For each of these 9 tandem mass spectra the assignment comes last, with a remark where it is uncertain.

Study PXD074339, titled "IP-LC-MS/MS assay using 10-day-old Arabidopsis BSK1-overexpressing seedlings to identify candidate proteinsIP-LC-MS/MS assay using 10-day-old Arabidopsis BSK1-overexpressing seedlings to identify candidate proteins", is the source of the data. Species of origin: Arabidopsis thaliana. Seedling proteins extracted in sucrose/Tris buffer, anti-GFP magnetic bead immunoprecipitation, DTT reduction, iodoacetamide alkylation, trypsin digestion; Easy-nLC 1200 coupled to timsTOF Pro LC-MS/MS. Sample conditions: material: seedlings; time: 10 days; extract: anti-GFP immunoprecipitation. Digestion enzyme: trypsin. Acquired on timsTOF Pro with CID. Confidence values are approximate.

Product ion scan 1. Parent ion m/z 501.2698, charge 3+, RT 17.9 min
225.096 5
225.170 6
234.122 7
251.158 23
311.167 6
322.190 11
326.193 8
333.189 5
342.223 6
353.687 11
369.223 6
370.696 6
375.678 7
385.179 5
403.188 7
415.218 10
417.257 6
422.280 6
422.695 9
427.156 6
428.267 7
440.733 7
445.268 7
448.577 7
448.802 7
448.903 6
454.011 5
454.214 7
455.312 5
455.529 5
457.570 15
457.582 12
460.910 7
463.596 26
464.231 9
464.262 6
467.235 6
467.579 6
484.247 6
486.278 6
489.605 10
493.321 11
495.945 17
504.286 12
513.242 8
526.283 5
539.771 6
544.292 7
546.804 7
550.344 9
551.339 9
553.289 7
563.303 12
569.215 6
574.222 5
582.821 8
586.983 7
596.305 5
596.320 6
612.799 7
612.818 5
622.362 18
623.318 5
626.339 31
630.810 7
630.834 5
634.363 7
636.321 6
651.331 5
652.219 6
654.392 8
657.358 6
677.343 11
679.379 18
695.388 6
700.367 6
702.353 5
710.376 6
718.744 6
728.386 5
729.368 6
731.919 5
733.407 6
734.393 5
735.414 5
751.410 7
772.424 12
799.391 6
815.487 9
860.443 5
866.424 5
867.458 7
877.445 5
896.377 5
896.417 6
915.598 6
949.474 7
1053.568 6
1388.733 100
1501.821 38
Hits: {"LHSIK(+57.02)DEEAKFK": "70%", "another sequence or form": "30%"}
Interpreted peaks: 422.280 (y3+); 493.321 (y4+); 622.362 (y5+); 866.424 (y7+); 526.283 (y8++); 582.821 (y9++); 626.339 (y10++); 1388.733 (y11+); 751.410 (b6+); 440.733 (b7++); 733.407 (b6-H2O+); 734.393 (b6-NH3+); 596.305 (b10-NH3++); 1501.821 (precursor+)

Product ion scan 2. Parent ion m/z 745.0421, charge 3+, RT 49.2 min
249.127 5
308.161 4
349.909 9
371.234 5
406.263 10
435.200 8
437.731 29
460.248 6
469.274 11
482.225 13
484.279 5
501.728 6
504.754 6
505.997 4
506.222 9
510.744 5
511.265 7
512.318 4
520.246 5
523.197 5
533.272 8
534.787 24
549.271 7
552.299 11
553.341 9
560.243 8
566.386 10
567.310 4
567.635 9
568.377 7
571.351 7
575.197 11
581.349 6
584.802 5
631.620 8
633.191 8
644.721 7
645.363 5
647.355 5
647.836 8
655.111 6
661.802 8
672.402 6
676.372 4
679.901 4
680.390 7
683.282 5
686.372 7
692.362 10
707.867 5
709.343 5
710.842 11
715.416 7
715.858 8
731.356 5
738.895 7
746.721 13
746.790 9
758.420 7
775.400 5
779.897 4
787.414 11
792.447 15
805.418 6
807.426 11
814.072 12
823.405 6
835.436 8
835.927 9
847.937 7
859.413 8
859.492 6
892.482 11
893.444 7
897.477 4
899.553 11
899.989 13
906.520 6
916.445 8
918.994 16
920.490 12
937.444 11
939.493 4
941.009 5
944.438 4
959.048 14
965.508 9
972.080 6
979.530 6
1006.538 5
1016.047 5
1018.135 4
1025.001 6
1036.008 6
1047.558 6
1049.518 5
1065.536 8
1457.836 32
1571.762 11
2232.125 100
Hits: {"SAFEKLESIYGSFEK(+57.02)PSEK": "40%", "another sequence or form": "60%"}
Interpreted peaks: 460.248 (y4+); 645.363 (y5+); 504.754 (y8++); 1065.536 (y9+); 533.272 (y9++); 835.927 (y14++); 899.989 (y15++); 435.200 (b4+); 676.372 (b6+); 805.418 (b7+); 584.802 (b10++); 787.414 (b7-H2O+); 437.731 (b8-H2O++); 647.836 (b12-H2O++); 1571.762 (b14-NH3+)

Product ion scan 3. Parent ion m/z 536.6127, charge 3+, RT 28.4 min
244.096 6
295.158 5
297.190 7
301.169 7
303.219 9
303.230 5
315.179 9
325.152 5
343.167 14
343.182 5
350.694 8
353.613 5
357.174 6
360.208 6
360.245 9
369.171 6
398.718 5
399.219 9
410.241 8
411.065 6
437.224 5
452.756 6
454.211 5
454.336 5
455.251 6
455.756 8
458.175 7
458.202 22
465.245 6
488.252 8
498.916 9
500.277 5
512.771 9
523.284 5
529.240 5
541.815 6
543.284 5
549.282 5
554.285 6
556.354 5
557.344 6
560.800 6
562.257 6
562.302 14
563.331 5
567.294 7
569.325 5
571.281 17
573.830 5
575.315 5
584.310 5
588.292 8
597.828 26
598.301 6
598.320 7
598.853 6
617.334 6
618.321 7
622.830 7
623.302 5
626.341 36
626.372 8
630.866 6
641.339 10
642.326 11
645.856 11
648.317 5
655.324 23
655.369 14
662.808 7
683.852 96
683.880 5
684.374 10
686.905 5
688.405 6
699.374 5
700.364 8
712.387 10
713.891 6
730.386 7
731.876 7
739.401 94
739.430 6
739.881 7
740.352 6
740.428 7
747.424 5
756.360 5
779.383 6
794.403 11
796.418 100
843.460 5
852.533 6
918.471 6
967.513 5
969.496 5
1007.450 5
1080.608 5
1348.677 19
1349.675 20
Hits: {"GALDGGLDIPHSD(+57.02)KR": "35%", "GALDGGLDIPHSDK(+57.02)R": "30%", "another sequence or form": "35%"}
Interpreted peaks, assuming the first: 303.219 (y2+); 562.302 (y4+); 699.374 (y5+); 796.418 (y6+); 398.718 (y6++); 455.251 (y7++); 512.771 (y8++); 597.828 (y10++); 626.341 (y11++); 683.852 (y12++); 584.310 (b7+); 567.294 (b12++); 779.383 (y6-NH3+); 560.800 (y9-NH3++); 617.334 (y11-H2O++); 1348.677 (y12-H2O+); 1349.675 (y12-NH3+); 731.876 (y13-NH3++); 794.403 (b9-H2O+); 343.167 (LDGG internal)

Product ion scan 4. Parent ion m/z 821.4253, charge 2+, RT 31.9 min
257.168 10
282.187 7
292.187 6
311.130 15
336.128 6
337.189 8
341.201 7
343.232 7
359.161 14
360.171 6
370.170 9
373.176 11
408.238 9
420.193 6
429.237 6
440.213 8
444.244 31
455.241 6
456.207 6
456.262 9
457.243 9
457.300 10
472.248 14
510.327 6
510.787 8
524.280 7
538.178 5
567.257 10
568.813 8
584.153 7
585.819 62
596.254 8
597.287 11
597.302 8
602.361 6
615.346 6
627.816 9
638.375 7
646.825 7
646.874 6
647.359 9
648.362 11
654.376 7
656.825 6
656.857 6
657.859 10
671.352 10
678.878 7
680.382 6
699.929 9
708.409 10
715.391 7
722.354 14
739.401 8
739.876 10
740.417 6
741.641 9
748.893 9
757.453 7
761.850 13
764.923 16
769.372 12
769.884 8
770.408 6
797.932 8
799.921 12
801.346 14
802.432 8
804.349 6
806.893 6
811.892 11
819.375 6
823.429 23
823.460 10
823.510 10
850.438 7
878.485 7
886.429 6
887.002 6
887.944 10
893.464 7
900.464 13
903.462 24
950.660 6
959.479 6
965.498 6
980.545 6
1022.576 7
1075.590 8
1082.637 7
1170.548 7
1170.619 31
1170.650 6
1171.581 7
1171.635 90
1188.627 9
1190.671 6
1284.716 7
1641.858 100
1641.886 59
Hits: {"GVSDLPGLTDTEK(+57.02)PR": "30%", "another sequence or form": "70%"}
Interpreted peaks: 457.300 (y3+); 903.462 (y7+); 1170.619 (y10+); 585.819 (y10++); 359.161 (b4+); 472.248 (b5+); 739.401 (b8+); 886.429 (y7-NH3+); 1641.858 (precursor+)

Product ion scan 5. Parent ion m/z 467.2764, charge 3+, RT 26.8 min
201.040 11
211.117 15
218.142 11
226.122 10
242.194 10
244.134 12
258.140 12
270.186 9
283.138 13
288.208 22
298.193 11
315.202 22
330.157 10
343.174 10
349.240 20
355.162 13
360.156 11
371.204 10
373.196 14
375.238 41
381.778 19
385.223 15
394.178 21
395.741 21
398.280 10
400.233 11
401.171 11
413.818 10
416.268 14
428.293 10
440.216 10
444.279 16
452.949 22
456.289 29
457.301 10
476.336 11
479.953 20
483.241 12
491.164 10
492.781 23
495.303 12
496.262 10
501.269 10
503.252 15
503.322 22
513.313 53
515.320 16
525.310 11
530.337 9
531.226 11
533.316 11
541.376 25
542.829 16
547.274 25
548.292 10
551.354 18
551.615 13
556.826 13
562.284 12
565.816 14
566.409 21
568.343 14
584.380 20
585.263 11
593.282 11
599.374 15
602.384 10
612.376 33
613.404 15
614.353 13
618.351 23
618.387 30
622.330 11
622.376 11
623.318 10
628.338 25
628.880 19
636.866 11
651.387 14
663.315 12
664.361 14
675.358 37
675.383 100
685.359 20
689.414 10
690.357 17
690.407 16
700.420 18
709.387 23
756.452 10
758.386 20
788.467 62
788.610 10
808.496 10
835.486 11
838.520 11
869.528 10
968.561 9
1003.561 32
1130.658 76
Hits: {"(+57.02)-VIKDVLGDKVEK": "80%", "another sequence or form": "20%"}
Interpreted peaks: 503.322 (y4+); 618.351 (y5+); 675.358 (y6+); 788.467 (y7+); 1130.658 (y10+); 565.816 (y10++); 622.376 (y11++); 270.186 (b2+); 398.280 (b3+); 513.313 (b4+); 612.376 (b5+); 258.140 (y2-H2O+); 869.528 (y8-H2O+); 492.781 (y9-H2O++); 556.826 (y10-H2O++); 495.303 (b4-H2O+); 584.380 (a5+); 700.420 (precursor++)

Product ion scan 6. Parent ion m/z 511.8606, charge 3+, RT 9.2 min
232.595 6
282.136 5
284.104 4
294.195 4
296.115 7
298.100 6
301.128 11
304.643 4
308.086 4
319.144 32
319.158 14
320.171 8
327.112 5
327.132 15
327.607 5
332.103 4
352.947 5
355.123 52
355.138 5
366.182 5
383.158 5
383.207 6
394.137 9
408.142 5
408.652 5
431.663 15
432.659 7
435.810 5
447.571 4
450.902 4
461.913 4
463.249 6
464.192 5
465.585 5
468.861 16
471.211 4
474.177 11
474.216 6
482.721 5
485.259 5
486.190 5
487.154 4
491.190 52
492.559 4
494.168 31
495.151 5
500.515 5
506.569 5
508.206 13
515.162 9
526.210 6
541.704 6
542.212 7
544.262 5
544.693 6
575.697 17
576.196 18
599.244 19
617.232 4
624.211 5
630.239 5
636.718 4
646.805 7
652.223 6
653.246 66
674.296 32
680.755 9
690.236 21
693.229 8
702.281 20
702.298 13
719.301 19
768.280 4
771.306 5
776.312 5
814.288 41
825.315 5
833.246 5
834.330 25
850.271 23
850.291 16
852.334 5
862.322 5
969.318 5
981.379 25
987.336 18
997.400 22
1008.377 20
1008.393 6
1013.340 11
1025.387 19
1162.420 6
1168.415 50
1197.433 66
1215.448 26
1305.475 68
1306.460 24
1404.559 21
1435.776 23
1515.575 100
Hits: {"EVHC(+57.02)H(+57.02)C(+57.02)YGDYH": "75%", "another sequence or form": "25%"}
Interpreted peaks: 319.144 (y2+); 491.190 (y4+); 814.288 (y6+); 1008.377 (y7+); 1168.415 (y8+); 1305.475 (y9+); 653.246 (y9++); 1404.559 (y10+); 366.182 (b3+); 526.210 (b4+); 1215.448 (b9+); 575.697 (y8-H2O++); 508.206 (b4-H2O+); 702.281 (b5-H2O+); 862.322 (b6-H2O+); 431.663 (b6-H2O++); 1025.387 (b7-H2O+); 541.704 (b8-H2O++); 1197.433 (b9-H2O+); 680.755 (b10-H2O++); 576.196 (y8-H2O++ isotope)

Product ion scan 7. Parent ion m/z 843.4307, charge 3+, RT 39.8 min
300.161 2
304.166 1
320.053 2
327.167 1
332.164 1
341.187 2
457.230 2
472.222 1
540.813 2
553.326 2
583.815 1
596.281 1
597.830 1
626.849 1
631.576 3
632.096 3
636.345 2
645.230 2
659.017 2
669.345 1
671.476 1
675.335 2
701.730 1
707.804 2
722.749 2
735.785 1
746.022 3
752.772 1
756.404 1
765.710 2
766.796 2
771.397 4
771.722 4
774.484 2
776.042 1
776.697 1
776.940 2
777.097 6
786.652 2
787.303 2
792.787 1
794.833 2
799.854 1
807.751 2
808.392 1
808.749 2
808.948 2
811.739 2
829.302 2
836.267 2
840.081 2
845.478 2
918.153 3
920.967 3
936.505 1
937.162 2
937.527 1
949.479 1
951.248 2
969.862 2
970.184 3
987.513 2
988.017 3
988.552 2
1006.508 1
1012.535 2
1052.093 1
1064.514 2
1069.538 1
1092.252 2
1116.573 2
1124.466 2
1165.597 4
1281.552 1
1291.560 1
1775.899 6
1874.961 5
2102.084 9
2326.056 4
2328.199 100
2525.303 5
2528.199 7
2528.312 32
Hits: {"SIPEGAVVC(+57.02)NVEH(+57.02)HVGDRGVLAR": "15%", "SIPEGAVVC(+57.02)NVEHH(+57.02)VGDRGVLAR": "15%", "SIPEGAVVC(+57.02)NVE(+57.02)HHVGDRGVLAR": "5%", "another sequence or form": "65%"}
Interpreted peaks, assuming the first: 1775.899 (y15+); 1874.961 (y16+); 987.513 (y17++); 2102.084 (y19+); 2328.199 (y21+); 636.345 (b7-H2O+); 2528.312 (precursor+); 988.017 (y17++ isotope)

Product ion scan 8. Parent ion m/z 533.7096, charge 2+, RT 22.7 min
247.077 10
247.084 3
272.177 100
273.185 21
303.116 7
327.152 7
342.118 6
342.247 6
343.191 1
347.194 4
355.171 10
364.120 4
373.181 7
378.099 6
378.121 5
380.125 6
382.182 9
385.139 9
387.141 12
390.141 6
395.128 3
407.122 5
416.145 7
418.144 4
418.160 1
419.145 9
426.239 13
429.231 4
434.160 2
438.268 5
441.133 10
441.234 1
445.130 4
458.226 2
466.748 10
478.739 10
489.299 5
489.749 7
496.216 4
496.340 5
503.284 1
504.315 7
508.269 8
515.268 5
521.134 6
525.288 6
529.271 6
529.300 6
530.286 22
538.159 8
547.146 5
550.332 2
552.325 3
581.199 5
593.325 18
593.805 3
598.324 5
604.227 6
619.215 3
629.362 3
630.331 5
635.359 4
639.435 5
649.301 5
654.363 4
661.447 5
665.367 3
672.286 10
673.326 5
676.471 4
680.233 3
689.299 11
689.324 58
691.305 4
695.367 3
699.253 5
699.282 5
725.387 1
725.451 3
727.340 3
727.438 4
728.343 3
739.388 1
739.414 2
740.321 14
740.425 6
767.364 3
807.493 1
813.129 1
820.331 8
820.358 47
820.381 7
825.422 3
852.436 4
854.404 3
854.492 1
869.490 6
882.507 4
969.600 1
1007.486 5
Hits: {"N(+0.98)MMC(+57.02)AADPR": "95%"}
Modifications: deamidation on N1 and carbamidomethylation on C4 | Calculated monoisotopic mass: 1065.4042 Da | Share of listed intensity explained: 23% | Cleavages seen: 5 of 8 | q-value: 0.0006 | Order not shown by the fragments: N1-M2, P8-R9
Interpreted peaks: 272.177 (y2+); 529.271 (y5+); 689.299 (y6+); 820.331 (y7+); 247.077 (b2+); 378.121 (b3+); 538.159 (b4+); 680.233 (b6+); 672.286 (y6-NH3+); 303.116 (C(+57.02)AA internal); 418.144 (C(+57.02)AAD internal); 434.160 (MC(+57.02)AA internal)

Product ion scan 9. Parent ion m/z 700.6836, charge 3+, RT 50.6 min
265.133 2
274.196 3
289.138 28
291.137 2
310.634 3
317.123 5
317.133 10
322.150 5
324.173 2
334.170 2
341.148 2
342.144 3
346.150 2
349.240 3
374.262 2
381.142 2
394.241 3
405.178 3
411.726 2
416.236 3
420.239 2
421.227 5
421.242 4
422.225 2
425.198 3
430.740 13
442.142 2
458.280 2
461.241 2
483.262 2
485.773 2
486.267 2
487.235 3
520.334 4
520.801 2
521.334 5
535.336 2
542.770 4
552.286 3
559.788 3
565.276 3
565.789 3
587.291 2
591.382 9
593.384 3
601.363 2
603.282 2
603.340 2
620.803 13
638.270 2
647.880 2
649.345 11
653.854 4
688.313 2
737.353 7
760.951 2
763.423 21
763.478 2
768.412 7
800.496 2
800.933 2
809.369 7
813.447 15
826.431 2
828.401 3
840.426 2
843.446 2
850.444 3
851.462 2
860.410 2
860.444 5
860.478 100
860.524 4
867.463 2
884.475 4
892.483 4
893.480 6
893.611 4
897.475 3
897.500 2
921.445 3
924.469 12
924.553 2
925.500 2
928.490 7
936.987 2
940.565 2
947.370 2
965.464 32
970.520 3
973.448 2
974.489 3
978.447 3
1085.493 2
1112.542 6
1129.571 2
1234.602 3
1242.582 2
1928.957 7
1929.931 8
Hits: {"(+57.02)-VC(+57.02)PSHVLDFQPGDAFVVR": "40%", "another sequence or form": "60%"}
Interpreted peaks: 274.196 (y2+); 520.334 (y4+); 763.423 (y7+); 860.478 (y8+); 430.740 (y8++); 892.483 (y16++); 317.133 (b2+); 737.353 (b6+); 850.444 (b7+); 965.464 (b8+); 1112.542 (b9+); 620.803 (b10++); 843.446 (y8-NH3+); 422.225 (y8-NH3++); 970.520 (y9-H2O+); 485.773 (y9-H2O++); 486.267 (y9-NH3++); 559.788 (y10-NH3++); 310.634 (b5-H2O++); 289.138 (a2+); 324.173 (SHV internal); 341.148 (PGDA internal); 421.227 (PSHV internal); 587.291 (PGDAFV internal); 649.345 (PSHVLD internal)